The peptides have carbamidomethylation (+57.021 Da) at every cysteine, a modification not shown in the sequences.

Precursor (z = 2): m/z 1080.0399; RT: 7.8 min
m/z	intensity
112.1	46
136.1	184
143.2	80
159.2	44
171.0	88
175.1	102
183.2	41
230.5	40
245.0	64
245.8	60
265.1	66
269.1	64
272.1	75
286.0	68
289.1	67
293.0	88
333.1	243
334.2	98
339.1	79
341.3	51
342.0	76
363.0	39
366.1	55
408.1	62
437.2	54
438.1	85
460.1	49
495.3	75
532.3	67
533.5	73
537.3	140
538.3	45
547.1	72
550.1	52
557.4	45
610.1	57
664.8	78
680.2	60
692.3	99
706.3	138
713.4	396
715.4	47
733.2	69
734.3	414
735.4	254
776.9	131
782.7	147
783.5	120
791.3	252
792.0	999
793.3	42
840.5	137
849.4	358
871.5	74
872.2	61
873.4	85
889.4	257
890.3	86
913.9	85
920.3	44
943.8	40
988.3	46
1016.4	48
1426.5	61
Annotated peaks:
ion	m/z
Imm-Y	136.1
a2	143.2
b2	171.0
y1	175.1
y2-NH3	245.0
y3	333.1
a5	550.1
y14 2+	664.8
a6	706.3
y15 2+	713.4
b6	734.3
b6 isotope	735.4
y16 2+	791.3
y9-H2O	871.5
y9	889.4
y9 isotope	890.3
b18 2+ or y18 2+	913.9
y10	988.3
Putative IDs:
* AVYEDRPPGSVVPTSAAEASR - firm, 99%
Modifications: none
Precursor mass error: -0.1 ppm
Matched intensity: 40%
Backbone bonds with an ion: 8 of 20
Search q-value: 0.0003
Precursor neutral mass: 2158.065 Da
Residues whose order the peaks leave open: A1-V2, Y3-D5, P8-V11, P13-E18, A19-S20

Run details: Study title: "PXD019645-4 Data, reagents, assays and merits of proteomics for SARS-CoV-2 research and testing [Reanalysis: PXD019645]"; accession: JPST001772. Spectral libraries for DIA and PRM assays of viral proteins were also generated. Protein digestion was performed with trypsin. Which instrument? Orbitrap Fusion Lumos. Fragment masses are of low resolution, good to about 0.5 m/z.